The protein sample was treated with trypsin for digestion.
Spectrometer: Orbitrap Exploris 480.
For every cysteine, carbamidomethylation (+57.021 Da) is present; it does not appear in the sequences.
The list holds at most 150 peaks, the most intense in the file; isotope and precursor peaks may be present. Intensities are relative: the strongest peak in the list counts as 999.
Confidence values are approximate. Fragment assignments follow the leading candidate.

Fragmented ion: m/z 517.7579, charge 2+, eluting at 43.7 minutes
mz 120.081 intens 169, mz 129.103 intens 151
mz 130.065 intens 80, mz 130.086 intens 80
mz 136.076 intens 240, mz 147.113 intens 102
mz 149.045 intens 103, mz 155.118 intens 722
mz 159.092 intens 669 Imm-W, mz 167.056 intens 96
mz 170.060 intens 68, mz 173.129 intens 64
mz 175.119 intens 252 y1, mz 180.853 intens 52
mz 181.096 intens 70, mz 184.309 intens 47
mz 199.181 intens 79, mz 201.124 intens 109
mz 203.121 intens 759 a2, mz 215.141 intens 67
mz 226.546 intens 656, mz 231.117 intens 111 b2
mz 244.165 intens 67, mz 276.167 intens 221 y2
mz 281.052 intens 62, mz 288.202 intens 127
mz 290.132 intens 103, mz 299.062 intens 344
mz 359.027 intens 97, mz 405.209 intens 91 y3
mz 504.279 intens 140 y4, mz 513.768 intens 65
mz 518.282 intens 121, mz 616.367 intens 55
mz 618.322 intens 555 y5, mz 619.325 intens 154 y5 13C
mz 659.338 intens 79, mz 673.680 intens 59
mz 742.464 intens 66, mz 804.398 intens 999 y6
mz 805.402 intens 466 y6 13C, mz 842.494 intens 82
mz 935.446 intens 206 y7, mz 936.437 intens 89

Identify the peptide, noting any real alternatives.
{"VMWNVETR": "99%"}

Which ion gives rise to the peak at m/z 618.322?
For m/z 618.322, the assignment is y5: the last 5 residues (NVETR), charge 1+.

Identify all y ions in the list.
y1, y2, y3, y4, y5, y6 and y7.

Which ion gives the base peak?
m/z 804.398 is labelled y6, which refers to the last 6 residues (WNVETR), charge 1+.

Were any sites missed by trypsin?
There are none.